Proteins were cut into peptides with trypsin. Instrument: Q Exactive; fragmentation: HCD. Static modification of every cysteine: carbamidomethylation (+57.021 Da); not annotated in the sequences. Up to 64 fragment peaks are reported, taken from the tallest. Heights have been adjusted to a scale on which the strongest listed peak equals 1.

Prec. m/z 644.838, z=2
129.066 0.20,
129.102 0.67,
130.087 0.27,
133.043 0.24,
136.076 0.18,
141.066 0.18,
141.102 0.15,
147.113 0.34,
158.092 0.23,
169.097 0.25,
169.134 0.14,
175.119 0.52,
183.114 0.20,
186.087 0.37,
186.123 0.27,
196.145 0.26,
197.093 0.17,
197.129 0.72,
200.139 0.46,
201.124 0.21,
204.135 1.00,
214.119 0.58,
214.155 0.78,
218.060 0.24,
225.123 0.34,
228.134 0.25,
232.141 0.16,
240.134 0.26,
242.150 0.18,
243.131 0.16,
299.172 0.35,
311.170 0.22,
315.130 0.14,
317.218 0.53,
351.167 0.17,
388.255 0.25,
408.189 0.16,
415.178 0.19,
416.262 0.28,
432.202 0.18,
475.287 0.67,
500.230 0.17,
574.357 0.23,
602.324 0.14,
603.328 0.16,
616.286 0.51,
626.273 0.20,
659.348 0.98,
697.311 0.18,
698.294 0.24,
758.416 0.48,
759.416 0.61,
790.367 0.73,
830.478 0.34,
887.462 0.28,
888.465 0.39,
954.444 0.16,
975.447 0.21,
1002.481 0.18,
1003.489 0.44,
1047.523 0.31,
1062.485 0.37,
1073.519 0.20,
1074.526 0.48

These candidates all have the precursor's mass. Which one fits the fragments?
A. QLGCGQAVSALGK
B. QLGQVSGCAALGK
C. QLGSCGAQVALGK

(A)
Tally of matched b and y ions: 10 for A, 7 for B and 7 for C.

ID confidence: firm, 99%
Peaks accounted for: 147.113: y1+, 204.135: y2+, 317.218: y3+, 388.255: y4+, 475.287: y5+, 574.357: y6+, 830.478: y9+, 1047.523: y11+, 242.150: b2+, 299.172: b3+, 129.102: y1-H2O+, 130.087: y1-NH3+, 186.123: y2-H2O+, 225.123: b2-NH3+, 626.273: b6-H2O+, 697.311: b7-H2O+, 698.294: b7-NH3+, 954.444: b10-H2O+, 214.155: a2+, 133.043: immonium C(cam)
Looks chimeric with: VNADEVGGEALGR (2+, m/z 643.82): 175.119: y1+, 214.119: b2+, 232.141: y2+, 416.262: y4+, 602.324: y6+, 659.348: y7+, 758.416: y8+, 887.462: y9+, 1002.481: y10+, 1073.519: y11+